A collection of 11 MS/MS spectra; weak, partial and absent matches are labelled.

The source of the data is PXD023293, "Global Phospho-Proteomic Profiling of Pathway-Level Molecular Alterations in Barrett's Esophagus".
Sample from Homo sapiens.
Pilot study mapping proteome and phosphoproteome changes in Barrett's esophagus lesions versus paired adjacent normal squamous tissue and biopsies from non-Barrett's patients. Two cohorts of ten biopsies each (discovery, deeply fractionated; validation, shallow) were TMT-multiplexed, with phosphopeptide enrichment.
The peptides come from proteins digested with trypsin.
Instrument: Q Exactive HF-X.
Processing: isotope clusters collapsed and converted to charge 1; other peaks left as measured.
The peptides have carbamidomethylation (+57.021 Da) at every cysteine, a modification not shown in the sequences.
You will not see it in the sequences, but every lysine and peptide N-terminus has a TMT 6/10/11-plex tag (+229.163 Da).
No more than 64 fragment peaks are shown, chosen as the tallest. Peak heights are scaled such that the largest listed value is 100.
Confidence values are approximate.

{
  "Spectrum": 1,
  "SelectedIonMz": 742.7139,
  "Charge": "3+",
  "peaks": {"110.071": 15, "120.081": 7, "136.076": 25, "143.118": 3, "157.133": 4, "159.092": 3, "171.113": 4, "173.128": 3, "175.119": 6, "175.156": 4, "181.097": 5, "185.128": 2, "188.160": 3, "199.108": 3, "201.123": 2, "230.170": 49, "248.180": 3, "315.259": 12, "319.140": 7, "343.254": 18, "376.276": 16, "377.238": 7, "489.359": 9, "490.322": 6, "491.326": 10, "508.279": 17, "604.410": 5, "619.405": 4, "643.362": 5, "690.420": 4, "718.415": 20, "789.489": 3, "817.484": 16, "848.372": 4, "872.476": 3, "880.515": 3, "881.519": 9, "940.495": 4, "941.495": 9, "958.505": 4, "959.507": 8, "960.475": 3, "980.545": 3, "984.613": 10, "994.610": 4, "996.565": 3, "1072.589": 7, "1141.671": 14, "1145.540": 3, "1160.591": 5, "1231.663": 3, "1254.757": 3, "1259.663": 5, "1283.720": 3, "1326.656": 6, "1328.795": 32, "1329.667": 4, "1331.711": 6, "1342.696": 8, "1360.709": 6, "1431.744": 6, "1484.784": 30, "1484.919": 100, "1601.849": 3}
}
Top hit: not identified

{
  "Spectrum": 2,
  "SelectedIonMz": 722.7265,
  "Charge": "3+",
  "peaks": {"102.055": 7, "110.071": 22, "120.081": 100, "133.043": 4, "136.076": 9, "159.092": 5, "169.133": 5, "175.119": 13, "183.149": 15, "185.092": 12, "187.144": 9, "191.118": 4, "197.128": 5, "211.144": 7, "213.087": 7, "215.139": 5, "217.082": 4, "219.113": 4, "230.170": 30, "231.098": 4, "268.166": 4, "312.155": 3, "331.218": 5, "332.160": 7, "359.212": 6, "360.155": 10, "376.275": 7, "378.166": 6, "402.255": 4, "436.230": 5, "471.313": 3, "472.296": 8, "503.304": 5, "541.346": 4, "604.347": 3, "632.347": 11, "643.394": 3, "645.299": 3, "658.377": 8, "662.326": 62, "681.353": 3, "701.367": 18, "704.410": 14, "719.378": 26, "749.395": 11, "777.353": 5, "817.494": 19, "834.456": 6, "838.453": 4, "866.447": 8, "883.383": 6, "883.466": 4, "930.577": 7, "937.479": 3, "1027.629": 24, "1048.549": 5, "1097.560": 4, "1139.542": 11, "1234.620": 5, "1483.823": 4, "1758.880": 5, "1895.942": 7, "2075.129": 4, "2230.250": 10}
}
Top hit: not identified

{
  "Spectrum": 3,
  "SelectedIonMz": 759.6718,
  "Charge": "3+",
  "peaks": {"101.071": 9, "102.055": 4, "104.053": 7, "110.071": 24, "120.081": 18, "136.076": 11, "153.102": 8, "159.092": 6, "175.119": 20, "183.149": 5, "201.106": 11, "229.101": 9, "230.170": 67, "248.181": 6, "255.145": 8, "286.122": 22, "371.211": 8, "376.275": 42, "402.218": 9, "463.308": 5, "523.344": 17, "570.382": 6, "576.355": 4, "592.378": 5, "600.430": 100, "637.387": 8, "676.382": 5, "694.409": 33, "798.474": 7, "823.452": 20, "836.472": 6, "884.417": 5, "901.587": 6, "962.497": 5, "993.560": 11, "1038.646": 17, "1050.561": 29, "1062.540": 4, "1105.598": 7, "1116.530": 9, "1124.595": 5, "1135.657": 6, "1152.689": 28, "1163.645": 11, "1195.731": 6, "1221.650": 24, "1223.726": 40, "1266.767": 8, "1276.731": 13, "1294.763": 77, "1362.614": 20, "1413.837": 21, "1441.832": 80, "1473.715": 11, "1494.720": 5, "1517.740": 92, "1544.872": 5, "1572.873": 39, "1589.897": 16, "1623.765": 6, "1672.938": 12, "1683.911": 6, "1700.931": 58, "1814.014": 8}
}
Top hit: not identified

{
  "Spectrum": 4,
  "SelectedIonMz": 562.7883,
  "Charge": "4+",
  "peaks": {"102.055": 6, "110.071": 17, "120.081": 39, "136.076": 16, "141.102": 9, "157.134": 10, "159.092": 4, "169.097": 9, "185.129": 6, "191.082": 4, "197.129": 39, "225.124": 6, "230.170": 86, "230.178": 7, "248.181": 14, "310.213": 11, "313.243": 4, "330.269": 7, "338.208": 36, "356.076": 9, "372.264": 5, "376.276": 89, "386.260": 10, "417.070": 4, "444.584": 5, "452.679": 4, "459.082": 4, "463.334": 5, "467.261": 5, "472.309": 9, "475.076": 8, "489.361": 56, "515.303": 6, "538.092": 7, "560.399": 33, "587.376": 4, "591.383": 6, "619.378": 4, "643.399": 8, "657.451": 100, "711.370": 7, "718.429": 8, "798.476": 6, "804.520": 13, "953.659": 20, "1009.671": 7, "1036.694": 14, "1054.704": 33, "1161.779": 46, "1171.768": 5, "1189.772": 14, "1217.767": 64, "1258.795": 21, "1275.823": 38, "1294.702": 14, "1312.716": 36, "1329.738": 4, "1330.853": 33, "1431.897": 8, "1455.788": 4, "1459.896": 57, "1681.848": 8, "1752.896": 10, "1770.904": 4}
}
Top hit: unassigned

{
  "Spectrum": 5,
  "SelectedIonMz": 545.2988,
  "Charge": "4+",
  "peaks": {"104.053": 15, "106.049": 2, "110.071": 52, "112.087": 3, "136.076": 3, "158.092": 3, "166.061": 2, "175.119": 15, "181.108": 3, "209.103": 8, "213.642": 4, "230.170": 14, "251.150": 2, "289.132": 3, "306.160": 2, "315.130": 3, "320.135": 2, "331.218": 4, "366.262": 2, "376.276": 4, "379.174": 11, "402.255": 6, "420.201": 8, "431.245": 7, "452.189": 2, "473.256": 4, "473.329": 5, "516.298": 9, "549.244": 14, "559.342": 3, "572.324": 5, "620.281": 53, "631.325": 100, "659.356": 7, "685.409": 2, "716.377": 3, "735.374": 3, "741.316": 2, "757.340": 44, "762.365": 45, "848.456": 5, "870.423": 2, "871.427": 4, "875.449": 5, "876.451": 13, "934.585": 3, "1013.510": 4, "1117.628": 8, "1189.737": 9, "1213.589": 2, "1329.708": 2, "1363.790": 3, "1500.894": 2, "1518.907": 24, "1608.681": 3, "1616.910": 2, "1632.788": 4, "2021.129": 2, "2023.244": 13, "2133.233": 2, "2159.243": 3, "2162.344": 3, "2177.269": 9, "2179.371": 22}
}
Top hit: unknown

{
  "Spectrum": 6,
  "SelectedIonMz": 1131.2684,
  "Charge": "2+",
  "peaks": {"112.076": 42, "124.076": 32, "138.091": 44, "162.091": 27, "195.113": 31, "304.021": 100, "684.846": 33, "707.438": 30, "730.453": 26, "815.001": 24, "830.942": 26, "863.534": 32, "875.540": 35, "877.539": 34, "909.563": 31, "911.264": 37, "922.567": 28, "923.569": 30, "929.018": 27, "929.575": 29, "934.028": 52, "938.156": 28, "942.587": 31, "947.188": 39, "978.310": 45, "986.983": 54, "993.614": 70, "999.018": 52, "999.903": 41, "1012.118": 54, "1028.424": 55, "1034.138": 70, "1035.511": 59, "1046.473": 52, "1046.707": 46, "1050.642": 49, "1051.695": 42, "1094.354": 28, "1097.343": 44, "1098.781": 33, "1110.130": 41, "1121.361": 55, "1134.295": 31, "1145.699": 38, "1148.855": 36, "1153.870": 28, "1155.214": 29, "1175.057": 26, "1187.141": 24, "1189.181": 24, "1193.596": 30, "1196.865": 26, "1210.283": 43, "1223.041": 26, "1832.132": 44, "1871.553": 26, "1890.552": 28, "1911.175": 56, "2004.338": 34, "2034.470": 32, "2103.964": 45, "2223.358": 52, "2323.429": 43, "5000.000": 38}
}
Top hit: no reliable match

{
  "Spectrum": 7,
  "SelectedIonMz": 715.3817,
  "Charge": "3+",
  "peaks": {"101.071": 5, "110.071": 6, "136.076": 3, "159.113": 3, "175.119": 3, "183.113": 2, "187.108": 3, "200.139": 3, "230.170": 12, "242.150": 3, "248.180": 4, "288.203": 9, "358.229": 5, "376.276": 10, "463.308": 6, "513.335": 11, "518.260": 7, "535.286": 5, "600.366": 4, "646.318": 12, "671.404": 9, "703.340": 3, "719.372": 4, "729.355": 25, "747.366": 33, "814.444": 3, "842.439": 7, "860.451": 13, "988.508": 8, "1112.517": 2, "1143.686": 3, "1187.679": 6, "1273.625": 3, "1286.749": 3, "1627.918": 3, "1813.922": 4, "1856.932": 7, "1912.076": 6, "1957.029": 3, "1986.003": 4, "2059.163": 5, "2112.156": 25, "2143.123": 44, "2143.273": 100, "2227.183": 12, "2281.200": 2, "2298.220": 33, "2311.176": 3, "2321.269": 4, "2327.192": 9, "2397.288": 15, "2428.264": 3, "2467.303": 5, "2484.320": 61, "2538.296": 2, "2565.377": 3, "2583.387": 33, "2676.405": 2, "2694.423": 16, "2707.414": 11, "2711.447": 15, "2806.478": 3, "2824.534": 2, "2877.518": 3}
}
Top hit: unknown

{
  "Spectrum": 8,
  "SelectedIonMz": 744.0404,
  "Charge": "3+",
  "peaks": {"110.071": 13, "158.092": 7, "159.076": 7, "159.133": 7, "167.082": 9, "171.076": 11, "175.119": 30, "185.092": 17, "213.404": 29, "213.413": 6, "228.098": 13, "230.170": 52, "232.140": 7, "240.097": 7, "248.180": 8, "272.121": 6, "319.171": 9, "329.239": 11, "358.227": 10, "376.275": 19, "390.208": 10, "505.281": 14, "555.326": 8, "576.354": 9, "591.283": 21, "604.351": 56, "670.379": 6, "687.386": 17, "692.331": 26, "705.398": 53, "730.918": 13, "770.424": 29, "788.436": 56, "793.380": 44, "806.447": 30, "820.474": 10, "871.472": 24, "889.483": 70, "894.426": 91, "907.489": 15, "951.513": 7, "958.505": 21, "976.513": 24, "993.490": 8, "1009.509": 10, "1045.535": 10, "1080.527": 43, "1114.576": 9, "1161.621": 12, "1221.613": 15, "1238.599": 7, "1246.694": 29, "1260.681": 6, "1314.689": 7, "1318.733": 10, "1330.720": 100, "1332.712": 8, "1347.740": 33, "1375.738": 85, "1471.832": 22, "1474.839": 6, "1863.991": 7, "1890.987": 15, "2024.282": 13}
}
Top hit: no reliable match

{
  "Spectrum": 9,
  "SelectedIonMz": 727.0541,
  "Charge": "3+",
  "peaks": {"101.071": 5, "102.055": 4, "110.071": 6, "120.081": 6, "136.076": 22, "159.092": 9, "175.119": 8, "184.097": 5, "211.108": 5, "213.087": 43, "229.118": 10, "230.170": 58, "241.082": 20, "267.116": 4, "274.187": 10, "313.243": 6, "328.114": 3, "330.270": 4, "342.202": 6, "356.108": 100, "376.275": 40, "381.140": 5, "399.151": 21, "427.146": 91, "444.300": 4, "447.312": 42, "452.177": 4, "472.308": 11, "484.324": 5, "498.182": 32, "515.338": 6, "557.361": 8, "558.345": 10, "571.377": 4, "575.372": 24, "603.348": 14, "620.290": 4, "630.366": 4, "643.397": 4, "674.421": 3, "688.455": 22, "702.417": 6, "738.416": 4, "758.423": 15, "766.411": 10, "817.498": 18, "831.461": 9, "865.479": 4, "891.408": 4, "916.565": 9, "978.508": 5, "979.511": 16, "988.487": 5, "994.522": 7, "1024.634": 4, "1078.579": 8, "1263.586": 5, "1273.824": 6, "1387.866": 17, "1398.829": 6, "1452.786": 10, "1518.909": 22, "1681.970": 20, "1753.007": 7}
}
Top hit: ALTDPIQGTEYSAESLVR (prob. 0.30); or something else (prob. 0.70)
Fragment ions:
y1	175.119
y2	274.187
y5	603.348
b3	515.338
b4	630.366
Imm-Q	101.071
Imm-E	102.055
Imm-Y	136.076
cleaved tag	230.170

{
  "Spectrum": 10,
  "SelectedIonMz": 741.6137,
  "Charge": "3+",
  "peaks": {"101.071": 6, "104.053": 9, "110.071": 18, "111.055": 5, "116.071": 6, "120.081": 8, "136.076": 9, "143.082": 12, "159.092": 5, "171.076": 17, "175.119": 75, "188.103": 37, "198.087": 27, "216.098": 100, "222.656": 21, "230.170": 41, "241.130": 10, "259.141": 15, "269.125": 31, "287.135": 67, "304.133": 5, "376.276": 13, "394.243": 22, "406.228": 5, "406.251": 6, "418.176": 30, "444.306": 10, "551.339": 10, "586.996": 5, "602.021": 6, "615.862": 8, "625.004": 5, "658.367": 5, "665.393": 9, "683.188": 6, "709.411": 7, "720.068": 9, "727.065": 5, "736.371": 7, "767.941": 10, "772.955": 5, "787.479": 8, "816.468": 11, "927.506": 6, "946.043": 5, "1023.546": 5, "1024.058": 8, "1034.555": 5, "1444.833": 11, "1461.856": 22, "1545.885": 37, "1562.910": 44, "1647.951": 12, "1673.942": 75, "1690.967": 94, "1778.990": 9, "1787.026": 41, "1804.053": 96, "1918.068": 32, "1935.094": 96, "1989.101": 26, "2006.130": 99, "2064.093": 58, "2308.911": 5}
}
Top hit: no peptide assigned

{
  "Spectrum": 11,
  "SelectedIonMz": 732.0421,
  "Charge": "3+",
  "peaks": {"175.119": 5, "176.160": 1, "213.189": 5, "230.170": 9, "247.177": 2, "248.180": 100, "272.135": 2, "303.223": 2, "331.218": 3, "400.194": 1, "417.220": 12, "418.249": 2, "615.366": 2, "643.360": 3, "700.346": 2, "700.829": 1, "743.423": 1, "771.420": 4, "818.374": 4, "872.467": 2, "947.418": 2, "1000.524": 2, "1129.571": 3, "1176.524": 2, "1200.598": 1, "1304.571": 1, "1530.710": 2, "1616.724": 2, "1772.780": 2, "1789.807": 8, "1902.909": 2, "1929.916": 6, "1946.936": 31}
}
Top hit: no confident match